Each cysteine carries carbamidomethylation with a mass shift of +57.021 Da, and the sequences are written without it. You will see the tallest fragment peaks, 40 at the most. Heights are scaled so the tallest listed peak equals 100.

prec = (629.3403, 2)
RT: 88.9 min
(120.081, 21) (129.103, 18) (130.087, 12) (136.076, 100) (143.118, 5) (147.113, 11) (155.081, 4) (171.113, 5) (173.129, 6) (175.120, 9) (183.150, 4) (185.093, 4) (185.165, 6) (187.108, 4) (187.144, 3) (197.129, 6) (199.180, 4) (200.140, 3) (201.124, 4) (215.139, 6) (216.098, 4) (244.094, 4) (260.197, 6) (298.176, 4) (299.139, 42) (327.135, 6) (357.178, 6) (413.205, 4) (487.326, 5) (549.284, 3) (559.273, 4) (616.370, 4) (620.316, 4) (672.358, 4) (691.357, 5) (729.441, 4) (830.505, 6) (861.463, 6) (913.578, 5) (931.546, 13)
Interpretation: YYTTIENLIK - 0.99
Observed mass: 1256.666 Da
Order taken from the database: N7-L8
Annotated peaks: 129.103: y1-H2O, 130.087: y1-NH3, 136.076: imm Y, 147.113: y1, 187.144: int(TI-CO), 197.129: int(TI-H2O), 215.139: int(TI), 216.098: int(EN-CO), 244.094: int(EN), 260.197: y2, 299.139: a2, 327.135: b2, 357.178: int(IEN), 487.326: y4, 616.370: y5, 729.441: y6, 830.505: y7, 931.546: y8

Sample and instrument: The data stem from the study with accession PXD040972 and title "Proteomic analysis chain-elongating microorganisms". Sample conditions: organism: Clostridium kluyveri-dominated enrichment culture; material: cell pellet; medium: mineral medium. The digesting enzyme was trypsin. Spectra were recorded on Q Exactive using HCD fragmentation.